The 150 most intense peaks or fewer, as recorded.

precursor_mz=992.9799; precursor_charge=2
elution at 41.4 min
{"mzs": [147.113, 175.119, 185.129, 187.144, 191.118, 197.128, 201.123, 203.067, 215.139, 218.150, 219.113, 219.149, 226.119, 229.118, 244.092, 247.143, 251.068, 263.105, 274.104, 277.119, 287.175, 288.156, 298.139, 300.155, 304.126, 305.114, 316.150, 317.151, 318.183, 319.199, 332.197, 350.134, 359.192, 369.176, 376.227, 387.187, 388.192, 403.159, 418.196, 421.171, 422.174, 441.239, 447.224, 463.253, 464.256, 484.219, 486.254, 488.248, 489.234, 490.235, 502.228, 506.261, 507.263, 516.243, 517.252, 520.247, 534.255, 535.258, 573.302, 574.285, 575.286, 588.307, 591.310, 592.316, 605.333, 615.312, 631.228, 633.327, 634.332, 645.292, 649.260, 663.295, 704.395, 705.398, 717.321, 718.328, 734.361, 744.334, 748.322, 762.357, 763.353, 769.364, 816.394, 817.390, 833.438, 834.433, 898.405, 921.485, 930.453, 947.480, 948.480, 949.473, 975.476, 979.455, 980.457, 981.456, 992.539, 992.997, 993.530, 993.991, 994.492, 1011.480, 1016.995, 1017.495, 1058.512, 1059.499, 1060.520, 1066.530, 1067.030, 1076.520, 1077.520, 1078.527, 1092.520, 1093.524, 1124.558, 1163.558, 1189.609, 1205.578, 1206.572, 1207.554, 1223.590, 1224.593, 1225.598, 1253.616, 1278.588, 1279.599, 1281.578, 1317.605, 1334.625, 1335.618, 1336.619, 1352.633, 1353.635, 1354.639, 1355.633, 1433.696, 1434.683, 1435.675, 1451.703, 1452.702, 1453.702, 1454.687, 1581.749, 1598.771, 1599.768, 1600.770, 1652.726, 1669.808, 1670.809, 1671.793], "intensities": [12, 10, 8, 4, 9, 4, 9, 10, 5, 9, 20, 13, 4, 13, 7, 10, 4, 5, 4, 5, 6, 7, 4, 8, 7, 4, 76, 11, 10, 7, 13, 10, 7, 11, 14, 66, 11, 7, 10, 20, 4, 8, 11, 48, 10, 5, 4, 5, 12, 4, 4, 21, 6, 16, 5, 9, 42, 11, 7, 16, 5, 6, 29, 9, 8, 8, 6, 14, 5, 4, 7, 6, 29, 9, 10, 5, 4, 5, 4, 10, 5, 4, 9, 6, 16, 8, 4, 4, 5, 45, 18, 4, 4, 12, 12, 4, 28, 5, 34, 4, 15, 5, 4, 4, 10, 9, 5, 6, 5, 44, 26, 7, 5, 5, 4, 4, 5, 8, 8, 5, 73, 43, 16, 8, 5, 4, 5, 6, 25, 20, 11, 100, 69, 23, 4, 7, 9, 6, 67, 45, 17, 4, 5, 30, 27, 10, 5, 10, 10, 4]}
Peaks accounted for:
mz,ion
147.113,y1
218.150,y2
319.199,y3
463.253,y5
591.310,y6
704.395,y7
833.438,y8
947.480,y9
1076.520,y10
1223.590,y11
1352.633,y12
1451.703,y13
1598.771,y14
1669.808,y15
203.067,b2
316.150,b3
387.187,b4
534.255,b5
633.327,b6
201.123,y2-NH3
359.192,y4-NH3
573.302,y6-H2O
574.285,y6-NH3
930.453,y9-NH3
1058.512,y10-H2O
1059.499,y10-NH3
1205.578,y11-H2O
1206.572,y11-NH3
1334.625,y12-H2O
1433.696,y13-H2O
1434.683,y13-NH3
1581.749,y14-NH3
298.139,b3-H2O
369.176,b4-H2O
516.243,b5-H2O
615.312,b6-H2O
288.156,a3
506.261,a5
605.333,a6
185.129,internal-IA
191.118,internal-AF-CO
219.113,internal-AF
219.149,internal-FV-CO
229.118,internal-DI
244.092,internal-EN
247.143,internal-FV
277.119,internal-EF
300.155,internal-DIA
318.183,internal-AFV
332.197,internal-IAF
447.224,internal-DIAF
317.151,b3 isotope
388.192,b4 isotope
464.256,y5 isotope
507.263,a5 isotope
535.258,b5 isotope
575.286,y6-NH3 isotope
592.316,y6 isotope
634.332,b6 isotope
705.398,y7 isotope
948.480,y9 isotope
1077.520,y10 isotope
1078.527,y10 2nd isotope
1224.593,y11 isotope
1225.598,y11 2nd isotope
1335.618,y12-H2O isotope
1336.619,y12-H2O 2nd isotope
1353.635,y12 isotope
1354.639,y12 2nd isotope
1355.633,y12 3rd isotope
1435.675,y13-NH3 isotope
1452.702,y13 isotope
1453.702,y13 2nd isotope
1599.768,y14 isotope
1600.770,y14 2nd isotope
1670.809,y15 isotope
Possible peptides:
1. SDIAFVEFENELQSGTAK: 99%
Modified residues: none
Molecular formula: C87H133N21O32
Calculated monoisotopic mass: 1983.9426 Da
Precursor error: +1.4 ppm
Matched intensity: 75%
Cleavages seen: 15 of 17
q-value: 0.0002
Protein: RRM domain-containing protein (pdam_00007958, A0A3M6UEZ3)
Position in protein: 196-213
Observed mass: 1983.945 Da
Stretches of unproven order: S1-D2, S14-G15

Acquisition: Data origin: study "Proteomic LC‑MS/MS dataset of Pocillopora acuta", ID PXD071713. Organism(s): Pocillopora acuta. The sample: material: whole larvae (pool of 10); time: planula larva. Proteolysis was carried out with trypsin. Recorded with HCD fragmentation (instrument: Q Exactive HF).